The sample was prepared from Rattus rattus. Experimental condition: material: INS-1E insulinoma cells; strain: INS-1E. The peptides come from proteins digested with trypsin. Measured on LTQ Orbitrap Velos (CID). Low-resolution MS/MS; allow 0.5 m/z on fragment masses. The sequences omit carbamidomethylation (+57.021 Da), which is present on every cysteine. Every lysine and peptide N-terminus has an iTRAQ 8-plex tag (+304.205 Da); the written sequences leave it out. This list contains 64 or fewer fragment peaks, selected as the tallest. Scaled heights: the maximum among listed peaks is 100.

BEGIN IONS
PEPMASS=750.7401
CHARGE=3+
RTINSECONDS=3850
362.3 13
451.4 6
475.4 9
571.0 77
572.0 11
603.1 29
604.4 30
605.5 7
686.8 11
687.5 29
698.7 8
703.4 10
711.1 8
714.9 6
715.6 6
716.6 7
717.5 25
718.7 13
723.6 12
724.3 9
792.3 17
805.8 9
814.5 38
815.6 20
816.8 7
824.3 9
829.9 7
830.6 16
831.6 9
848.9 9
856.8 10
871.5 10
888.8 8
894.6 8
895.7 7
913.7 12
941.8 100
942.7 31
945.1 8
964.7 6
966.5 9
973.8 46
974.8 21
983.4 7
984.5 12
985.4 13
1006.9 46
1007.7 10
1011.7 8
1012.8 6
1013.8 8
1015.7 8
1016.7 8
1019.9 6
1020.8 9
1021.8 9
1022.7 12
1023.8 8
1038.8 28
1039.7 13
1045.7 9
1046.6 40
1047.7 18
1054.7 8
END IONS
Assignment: GLEILTDM(ox)SRPVQLSDR (99%)
Modifications: oxidation on M8
Chemical formula: C88[13C]7H164N27[15N]O32S
Calculated monoisotopic mass: 2249.1992 Da
Error: -0.3 ppm
Share of listed intensity explained: 31%
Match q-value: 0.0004
Protein: T-complex protein 1 subunit delta (Cct4, Q7TPB1)
Measured neutral mass: 2249.198 Da
Explained peaks: b1 = 362.3; b2 = 475.4; y10^2 = 603.1; b3 = 604.4; b3 13C = 605.5; y12^2 = 711.1; b4 or y6 = 717.5; y7 = 814.5; y7 13C = 815.6; y14^2 = 824.3; b5 = 830.6; b5 13C = 831.6; y15^2 = 888.8; y16^2 = 945.1; b16^2 = 1038.8; b7 = 1046.6; b7 13C = 1047.7